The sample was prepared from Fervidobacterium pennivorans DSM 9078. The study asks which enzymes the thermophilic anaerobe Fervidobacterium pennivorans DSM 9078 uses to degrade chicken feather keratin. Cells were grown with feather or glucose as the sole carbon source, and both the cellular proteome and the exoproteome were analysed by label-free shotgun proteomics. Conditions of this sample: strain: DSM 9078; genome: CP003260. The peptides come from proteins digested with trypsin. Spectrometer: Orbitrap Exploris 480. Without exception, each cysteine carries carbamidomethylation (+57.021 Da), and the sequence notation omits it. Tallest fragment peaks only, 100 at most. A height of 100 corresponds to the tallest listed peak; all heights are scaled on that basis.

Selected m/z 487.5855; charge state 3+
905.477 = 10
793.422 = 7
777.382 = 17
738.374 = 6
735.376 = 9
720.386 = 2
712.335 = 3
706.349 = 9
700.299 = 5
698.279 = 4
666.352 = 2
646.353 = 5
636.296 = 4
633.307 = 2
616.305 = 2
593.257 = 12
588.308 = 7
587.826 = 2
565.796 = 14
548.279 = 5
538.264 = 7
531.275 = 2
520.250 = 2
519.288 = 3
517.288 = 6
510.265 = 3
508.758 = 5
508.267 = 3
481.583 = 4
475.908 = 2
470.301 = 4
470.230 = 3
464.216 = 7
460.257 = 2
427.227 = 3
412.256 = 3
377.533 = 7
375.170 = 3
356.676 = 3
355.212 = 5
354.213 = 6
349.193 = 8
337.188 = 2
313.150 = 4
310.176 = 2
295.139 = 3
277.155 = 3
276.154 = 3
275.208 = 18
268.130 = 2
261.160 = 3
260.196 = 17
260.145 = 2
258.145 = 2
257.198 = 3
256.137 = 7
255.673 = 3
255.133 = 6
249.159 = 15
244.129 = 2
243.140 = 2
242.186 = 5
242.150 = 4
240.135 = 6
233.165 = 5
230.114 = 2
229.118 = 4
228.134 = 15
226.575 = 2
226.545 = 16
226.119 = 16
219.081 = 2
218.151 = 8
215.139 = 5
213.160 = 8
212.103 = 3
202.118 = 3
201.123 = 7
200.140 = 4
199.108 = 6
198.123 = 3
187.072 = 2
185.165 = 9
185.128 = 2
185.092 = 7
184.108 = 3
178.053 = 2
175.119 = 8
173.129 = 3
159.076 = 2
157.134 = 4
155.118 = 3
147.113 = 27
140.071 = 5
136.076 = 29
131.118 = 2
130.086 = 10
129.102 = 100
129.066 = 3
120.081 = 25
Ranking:
  QTTPQKAIEDMAK (confidence 0.99)
Mods: none; Molecular formula: C61H105N17O22S; Intensity explained: 42%; Precursor neutral mass: 1459.735 Da; Order not fixed by the main ion series: Q1-T2, P4-Q5
Ion assignments: y1-18 at 129.10 | y1-17 at 130.09 | y1 at 147.11 | y2-18 at 200.14 | y2-17 at 201.12 | a2 at 202.12 | b2-18 at 212.10 | y2 at 218.15 | b2 at 230.11 | b3-18 at 313.15 | y3 at 349.19 | int PQK at 354.21 | y10^3 at 377.53 | y4 at 464.22 | prec-18^3 at 481.58 | y9-18^2 at 508.27 | y9-17^2 at 508.76 | b5-18 at 538.26 | b10-17^2 at 548.28 | y10^2 at 565.80 | y5 at 593.26 | b6-18 at 666.35 | y6 at 706.35 | b7-17 at 738.37 | y7 at 777.38 | y8 at 905.48